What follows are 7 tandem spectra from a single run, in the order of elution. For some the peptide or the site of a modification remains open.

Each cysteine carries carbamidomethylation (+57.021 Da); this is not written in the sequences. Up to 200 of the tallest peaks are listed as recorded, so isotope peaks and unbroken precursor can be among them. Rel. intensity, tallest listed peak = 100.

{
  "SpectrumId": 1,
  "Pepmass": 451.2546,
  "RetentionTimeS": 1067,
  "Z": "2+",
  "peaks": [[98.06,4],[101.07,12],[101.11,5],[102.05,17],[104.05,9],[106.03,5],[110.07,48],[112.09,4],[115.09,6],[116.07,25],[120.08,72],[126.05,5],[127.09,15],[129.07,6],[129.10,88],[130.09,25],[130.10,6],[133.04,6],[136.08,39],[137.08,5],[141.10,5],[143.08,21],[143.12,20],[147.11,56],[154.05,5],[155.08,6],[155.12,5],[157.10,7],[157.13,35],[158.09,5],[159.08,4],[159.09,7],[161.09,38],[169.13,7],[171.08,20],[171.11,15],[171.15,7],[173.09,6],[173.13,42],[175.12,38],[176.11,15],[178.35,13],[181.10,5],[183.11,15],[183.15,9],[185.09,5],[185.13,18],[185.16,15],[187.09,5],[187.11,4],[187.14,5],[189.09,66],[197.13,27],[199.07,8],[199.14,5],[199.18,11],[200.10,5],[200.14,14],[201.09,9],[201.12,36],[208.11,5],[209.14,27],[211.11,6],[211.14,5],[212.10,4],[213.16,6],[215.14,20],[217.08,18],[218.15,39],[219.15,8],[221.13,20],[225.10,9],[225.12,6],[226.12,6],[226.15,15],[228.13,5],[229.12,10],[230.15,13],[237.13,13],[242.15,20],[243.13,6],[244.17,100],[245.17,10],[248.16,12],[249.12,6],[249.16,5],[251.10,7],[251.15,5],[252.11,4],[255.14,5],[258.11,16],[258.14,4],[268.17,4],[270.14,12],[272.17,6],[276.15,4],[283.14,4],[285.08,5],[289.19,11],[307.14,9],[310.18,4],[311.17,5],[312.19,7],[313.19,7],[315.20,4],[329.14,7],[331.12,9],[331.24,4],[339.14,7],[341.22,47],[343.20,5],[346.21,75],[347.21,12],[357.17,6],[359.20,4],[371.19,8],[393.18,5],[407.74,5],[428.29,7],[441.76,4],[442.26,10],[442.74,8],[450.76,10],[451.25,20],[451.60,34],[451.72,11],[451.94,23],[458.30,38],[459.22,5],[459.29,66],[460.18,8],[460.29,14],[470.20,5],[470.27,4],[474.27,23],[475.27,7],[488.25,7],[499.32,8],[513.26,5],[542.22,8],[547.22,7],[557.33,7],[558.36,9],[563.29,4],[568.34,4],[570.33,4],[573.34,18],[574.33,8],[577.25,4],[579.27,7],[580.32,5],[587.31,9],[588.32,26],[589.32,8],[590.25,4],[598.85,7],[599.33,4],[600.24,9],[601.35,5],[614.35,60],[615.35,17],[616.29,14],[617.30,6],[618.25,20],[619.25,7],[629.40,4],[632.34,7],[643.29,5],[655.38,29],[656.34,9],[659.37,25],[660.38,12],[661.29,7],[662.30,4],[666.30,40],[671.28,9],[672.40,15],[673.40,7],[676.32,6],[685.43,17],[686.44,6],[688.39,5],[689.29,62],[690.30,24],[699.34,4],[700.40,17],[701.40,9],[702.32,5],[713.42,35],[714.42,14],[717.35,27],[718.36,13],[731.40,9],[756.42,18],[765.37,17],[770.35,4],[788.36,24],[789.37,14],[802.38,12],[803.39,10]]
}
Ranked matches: {"STVGEALPK": "fairly confident, 85%"}
Annotated peaks: 244.17 is y2 | 129.10 is y1-18 | 189.09 is b2 | 614.35 is y6 | 147.11 is y1 | 161.09 is a2 | 713.42 is y7 | 130.09 is y1-17 | 171.08 is b2-18 | 451.25 is parent(2+) | 102.05 is imm(E) | 615.35 is y6+i | 226.15 is y2-18 | 714.42 is y7+i | 270.14 is b3-18 | 245.17 is y2+i | 442.74 is parent-17(2+) | 428.29 is y4 | 557.33 is y5 | 130.10 is y1-18+i | 407.74 is y8(2+) | 101.11 is imm(K)

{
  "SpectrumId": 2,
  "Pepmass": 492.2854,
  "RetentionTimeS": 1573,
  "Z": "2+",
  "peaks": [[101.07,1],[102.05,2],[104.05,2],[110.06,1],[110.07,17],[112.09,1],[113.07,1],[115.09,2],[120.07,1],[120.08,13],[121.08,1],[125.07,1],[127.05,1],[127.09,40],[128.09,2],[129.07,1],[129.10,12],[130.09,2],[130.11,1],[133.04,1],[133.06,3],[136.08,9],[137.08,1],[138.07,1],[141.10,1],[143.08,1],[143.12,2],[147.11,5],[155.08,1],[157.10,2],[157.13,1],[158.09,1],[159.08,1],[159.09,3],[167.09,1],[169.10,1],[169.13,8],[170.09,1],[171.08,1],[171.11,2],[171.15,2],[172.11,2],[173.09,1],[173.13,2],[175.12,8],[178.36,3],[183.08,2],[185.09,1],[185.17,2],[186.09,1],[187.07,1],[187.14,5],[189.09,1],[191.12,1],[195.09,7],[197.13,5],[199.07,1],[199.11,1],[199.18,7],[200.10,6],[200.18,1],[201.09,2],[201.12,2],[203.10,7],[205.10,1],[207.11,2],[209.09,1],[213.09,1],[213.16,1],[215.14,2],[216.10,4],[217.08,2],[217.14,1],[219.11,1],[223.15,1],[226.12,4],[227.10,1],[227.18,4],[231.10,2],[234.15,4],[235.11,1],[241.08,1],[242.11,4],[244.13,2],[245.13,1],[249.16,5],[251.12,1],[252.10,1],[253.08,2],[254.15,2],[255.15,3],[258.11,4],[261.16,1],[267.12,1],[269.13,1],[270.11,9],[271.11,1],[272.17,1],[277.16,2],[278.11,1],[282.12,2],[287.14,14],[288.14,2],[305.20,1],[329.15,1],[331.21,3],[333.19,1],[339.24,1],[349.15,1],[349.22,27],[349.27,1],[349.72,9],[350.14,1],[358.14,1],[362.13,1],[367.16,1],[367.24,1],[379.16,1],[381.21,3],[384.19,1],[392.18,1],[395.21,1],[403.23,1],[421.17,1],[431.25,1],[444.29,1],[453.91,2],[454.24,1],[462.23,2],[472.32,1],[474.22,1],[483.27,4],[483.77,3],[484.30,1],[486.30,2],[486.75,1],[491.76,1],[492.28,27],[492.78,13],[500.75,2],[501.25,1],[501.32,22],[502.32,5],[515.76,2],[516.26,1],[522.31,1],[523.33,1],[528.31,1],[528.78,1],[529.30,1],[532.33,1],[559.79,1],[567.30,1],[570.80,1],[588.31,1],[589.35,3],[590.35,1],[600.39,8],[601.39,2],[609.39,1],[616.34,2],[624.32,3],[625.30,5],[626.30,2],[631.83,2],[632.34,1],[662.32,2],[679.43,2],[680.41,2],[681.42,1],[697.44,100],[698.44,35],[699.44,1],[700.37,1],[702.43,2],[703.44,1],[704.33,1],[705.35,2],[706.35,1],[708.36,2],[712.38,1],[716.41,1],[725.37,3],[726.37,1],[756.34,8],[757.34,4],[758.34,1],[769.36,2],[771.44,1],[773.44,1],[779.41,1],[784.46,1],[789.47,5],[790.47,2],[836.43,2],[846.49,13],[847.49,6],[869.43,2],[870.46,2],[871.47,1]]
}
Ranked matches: not identified

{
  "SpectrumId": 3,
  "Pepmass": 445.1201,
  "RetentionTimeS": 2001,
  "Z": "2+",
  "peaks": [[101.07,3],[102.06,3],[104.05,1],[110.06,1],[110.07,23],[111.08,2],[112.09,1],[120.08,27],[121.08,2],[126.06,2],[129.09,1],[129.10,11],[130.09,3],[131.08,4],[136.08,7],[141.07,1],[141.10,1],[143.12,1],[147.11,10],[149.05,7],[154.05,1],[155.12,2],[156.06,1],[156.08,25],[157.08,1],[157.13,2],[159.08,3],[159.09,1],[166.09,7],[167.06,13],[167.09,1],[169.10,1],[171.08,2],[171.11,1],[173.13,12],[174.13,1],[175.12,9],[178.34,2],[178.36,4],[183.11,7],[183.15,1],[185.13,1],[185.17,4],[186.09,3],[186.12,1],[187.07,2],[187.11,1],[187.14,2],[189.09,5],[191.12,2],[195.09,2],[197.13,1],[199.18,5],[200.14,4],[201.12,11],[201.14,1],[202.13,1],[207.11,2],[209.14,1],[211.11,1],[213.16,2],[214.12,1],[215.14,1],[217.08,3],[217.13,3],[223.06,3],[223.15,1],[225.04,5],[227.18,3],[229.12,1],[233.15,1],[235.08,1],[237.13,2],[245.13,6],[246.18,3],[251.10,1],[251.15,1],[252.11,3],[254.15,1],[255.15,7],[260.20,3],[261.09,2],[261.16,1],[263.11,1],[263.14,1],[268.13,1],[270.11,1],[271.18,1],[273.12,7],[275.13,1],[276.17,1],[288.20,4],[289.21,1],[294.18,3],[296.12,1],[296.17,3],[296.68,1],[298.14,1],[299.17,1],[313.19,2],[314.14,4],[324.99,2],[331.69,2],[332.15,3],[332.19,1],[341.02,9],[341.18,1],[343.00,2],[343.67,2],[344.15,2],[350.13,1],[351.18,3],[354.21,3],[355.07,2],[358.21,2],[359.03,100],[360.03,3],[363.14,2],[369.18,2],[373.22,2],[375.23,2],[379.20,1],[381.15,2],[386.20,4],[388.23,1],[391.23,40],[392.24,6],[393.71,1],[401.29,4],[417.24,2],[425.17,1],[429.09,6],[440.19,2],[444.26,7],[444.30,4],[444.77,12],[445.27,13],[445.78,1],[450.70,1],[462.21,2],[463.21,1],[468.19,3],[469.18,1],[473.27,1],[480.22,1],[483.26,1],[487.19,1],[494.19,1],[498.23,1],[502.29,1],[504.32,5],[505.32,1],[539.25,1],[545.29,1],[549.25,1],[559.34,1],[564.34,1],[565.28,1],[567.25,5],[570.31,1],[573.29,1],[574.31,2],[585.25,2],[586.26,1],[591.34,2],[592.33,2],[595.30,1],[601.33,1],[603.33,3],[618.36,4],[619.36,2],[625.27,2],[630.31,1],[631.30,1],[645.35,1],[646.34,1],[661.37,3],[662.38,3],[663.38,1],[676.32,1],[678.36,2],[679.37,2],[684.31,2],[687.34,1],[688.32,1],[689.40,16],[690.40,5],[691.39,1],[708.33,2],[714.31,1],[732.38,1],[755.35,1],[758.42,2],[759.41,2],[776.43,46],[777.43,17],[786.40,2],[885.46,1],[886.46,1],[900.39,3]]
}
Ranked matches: no reliable match
Part of the spectrum fits: ISANLPFK (2+, m/z 445.26): 147.11 is y1 | 201.12 is b2 | 294.18 is y2 | 386.20 is b4 | 391.23 is y3 | 504.32 is y4 | 618.36 is y5 | 689.40 is y6 | 776.43 is y7

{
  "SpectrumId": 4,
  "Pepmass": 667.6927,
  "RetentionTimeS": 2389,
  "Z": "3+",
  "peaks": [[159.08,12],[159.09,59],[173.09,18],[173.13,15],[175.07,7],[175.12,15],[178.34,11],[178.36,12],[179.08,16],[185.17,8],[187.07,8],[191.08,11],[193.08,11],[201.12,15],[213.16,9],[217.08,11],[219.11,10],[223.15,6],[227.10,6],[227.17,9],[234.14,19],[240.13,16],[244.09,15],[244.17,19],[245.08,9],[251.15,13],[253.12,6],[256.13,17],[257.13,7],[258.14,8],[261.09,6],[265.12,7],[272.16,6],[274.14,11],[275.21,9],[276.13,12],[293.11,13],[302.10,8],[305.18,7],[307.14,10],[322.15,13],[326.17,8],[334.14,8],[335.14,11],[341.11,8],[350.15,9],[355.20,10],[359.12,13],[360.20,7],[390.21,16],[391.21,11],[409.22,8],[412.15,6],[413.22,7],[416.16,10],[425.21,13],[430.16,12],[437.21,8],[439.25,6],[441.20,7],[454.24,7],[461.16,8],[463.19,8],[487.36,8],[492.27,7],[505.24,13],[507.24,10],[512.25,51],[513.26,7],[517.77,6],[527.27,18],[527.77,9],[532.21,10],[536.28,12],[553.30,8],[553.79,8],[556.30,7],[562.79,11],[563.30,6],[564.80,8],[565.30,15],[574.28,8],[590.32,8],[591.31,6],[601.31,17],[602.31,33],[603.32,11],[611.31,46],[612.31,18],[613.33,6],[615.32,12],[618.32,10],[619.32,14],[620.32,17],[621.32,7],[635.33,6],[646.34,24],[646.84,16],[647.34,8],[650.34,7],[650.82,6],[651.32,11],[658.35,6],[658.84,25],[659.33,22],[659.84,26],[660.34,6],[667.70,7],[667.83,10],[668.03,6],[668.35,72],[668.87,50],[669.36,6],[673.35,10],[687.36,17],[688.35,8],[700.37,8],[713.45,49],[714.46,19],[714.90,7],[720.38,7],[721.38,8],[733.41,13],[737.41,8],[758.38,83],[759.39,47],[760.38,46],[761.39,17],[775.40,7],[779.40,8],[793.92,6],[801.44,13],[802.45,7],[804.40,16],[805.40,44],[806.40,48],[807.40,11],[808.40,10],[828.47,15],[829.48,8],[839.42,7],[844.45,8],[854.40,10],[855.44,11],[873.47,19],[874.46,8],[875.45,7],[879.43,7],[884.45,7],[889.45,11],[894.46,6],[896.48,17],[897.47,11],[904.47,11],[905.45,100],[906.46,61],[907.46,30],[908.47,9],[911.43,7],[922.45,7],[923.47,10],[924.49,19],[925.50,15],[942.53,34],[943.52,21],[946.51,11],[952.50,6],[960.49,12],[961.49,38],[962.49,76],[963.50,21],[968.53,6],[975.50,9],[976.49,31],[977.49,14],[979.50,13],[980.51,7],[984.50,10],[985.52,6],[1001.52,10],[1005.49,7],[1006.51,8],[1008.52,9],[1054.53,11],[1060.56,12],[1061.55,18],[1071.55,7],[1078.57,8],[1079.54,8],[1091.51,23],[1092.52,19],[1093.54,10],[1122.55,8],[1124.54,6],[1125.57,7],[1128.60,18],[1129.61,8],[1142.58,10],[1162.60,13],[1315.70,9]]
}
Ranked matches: no reliable match
Part of the spectrum fits: TATVGVWIDAGSR (2+, m/z 666.85): 173.09 is b2 | 175.12 is y1 | 274.14 is b3 | 390.21 is y4 | 505.24 is y5 | 618.32 is y6 | 804.40 is y7 | 960.49 is y9 | 1071.55 is b11

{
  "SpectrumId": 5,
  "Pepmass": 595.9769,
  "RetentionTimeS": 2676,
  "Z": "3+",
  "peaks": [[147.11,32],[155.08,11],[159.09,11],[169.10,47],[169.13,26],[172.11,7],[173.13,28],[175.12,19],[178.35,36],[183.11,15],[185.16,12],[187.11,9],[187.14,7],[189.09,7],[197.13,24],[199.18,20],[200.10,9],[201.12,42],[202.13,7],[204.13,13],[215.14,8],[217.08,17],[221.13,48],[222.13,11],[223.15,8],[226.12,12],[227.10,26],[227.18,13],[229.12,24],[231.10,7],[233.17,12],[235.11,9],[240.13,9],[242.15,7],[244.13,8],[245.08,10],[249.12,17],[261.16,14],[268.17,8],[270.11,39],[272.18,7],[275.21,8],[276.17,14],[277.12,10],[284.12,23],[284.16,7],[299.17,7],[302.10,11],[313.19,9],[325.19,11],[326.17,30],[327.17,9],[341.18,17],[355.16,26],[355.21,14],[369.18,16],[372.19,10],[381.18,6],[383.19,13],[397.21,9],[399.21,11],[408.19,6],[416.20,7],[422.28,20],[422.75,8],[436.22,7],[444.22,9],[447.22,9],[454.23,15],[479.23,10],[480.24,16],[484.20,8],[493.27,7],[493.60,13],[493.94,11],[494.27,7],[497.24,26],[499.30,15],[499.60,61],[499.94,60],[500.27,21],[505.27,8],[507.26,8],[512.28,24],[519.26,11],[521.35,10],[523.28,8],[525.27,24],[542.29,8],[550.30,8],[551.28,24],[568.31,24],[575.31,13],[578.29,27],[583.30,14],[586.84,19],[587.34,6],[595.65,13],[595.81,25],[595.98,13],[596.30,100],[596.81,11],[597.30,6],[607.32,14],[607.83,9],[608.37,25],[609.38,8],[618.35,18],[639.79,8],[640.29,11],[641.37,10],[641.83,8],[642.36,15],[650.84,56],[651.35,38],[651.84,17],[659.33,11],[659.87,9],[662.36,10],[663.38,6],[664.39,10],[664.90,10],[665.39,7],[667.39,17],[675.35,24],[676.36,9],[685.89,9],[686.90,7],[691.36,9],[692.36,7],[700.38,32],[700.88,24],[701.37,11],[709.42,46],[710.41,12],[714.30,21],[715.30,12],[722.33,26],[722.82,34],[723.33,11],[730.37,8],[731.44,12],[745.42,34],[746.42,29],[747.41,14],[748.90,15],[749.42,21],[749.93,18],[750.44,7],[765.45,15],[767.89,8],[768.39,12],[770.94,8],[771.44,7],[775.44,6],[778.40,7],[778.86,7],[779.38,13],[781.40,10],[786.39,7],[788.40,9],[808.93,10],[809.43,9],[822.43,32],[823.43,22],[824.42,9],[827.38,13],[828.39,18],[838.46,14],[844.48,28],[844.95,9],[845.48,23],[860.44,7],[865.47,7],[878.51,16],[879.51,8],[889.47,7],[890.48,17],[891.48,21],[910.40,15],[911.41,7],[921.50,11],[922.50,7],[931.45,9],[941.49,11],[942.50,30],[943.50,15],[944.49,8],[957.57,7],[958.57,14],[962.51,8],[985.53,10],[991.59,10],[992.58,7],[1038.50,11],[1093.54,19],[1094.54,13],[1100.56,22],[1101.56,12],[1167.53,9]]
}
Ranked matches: unassigned

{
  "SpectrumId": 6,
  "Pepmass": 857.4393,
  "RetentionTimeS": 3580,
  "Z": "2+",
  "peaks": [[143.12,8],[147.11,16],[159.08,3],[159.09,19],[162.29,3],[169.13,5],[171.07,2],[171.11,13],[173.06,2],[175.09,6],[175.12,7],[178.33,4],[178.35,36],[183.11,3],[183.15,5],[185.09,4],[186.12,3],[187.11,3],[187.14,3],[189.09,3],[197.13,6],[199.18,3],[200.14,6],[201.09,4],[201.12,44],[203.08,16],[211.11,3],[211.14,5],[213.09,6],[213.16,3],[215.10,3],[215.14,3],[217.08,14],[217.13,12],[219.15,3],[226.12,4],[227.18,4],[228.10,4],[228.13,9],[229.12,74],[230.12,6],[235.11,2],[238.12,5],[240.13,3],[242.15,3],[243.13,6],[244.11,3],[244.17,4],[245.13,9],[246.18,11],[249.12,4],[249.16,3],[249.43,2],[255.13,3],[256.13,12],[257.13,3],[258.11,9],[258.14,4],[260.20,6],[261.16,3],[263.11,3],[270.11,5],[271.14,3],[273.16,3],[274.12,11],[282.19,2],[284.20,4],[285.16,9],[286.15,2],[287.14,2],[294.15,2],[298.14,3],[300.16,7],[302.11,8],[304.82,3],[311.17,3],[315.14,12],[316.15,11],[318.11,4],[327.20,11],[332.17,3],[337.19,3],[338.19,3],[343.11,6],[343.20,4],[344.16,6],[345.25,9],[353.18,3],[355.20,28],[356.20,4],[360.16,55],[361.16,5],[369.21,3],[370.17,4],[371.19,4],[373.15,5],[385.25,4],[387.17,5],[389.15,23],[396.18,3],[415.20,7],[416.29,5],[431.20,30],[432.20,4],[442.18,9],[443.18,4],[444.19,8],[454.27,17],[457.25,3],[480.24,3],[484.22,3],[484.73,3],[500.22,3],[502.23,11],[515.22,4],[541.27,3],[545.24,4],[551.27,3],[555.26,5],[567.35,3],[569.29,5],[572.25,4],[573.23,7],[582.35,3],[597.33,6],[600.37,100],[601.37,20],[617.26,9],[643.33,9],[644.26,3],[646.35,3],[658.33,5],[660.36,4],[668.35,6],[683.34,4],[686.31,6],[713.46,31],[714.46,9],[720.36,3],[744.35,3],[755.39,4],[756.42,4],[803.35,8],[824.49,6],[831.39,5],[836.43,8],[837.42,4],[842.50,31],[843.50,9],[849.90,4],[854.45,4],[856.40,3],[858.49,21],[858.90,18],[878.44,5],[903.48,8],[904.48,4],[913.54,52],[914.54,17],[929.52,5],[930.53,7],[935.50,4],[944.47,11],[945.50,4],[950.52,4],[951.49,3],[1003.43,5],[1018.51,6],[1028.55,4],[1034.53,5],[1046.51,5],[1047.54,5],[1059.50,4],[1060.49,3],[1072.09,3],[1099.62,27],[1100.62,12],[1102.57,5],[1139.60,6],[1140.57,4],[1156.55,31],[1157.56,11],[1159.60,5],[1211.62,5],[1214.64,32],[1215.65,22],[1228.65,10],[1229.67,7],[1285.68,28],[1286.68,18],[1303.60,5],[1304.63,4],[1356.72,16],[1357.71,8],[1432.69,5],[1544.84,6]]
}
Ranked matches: unassigned
Part of the spectrum fits: DLMAADWAELPSAVVK (2+, m/z 858.44): 147.11 is y1 | 229.12 is b2 | 246.18 is y2 | 345.25 is y3 | 360.16 is b3 | 416.29 is y4 | 431.20 is b4 | 502.23 is b5 | 600.37 is y6 | 713.46 is y7 | 842.50 is y8 | 913.54 is y9 | 1099.62 is y10 | 1214.64 is y11 | 1285.68 is y12 | 1356.72 is y13

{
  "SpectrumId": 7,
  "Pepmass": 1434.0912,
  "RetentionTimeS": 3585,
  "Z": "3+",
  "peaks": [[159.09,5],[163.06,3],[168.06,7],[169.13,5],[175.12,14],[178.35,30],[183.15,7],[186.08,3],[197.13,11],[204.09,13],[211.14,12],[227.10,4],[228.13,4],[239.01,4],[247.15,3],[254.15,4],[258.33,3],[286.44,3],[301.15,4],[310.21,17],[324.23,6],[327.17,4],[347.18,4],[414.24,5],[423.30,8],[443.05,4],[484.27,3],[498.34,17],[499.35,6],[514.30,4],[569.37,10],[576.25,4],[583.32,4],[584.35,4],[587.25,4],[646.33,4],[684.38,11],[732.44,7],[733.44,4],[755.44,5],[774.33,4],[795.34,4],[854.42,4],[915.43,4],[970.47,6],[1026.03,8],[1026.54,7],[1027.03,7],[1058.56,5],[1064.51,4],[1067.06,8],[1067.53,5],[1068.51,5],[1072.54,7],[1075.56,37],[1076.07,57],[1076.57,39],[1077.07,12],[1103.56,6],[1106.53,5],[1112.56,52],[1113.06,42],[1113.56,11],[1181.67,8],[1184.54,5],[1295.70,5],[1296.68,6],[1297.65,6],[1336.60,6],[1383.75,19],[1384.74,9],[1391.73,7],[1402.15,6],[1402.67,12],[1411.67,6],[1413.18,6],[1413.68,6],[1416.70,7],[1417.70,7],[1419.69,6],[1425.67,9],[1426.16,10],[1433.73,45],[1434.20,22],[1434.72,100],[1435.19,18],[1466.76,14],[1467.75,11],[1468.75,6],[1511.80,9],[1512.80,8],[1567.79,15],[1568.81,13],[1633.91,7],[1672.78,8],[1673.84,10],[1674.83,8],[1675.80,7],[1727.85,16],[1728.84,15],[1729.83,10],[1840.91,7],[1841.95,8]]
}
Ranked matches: no reliable match

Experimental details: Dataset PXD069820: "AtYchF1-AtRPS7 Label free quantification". Taxonomy: Arabidopsis thaliana. Label-free proteomics of Arabidopsis seedlings overexpressing AtYchF1 or AtRPS7 in their respective knockdown mutant backgrounds. Lines expressing interaction-deficient mutant forms are included to assess the functional significance of the YchF1–RPS7 interaction, with Columbia wild type as a control. Total protein from 11-day-old whole seedlings, chloroform-methanol precipitation, urea lysis, DTT/iodoacetamide, overnight tryptic digestion, C18 desalting; label-free LC-MS/MS on an Orbitrap Fusion Lumos. Sample conditions: material: whole seedlings; time: 11 days old. Protein cleavage by trypsin. Acquisition: HCD on Orbitrap Fusion Lumos.